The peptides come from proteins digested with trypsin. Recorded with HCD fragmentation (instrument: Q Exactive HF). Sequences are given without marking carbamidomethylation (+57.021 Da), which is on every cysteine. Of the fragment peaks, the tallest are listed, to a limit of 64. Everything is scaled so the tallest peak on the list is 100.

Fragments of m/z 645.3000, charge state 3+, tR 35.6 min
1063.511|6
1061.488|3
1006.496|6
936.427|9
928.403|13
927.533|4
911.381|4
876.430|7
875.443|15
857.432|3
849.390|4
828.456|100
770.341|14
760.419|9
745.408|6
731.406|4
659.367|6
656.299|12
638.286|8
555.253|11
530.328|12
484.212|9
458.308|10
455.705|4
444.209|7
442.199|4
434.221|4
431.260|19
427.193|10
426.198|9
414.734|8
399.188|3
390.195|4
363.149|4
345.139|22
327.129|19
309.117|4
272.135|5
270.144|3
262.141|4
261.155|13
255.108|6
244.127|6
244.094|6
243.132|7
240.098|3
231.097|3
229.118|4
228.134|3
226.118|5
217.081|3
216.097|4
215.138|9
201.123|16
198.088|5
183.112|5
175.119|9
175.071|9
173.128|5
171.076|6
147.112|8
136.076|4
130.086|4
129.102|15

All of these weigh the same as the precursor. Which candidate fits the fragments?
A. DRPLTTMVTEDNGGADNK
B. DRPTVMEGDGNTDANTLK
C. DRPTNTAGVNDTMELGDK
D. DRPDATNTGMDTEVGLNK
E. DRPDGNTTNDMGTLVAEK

It's D: DRPDATNTGMDTEVGLNK. Number of matched b and y ions: 3 for A, 3 for B, 3 for C, 14 for D and 3 for E.

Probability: 0.99
What each peak is: 129.102 [y(1)-H2O]; 130.086 [y(1)-NH3]; 147.112 [y(1)]; 244.127 [y(2)-NH3]; 255.108 [b(2)-NH3]; 261.155 [y(2)]; 272.135 [b(2)]; 427.193 [b(8)-H2O++]; 431.260 [y(4)]; 455.705 [b(9)-H2O++]; 484.212 [b(4)]; 530.328 [y(5)]; 555.253 [b(5)]; 638.286 [b(6)-H2O]; 656.299 [b(6)]; 659.367 [y(6)]; 760.419 [y(7)]; 770.341 [b(7)]; 857.432 [y(8)-H2O]; 875.443 [y(8)]; 911.381 [b(9)-NH3]; 928.403 [b(9)]; 1063.511 [y(10)]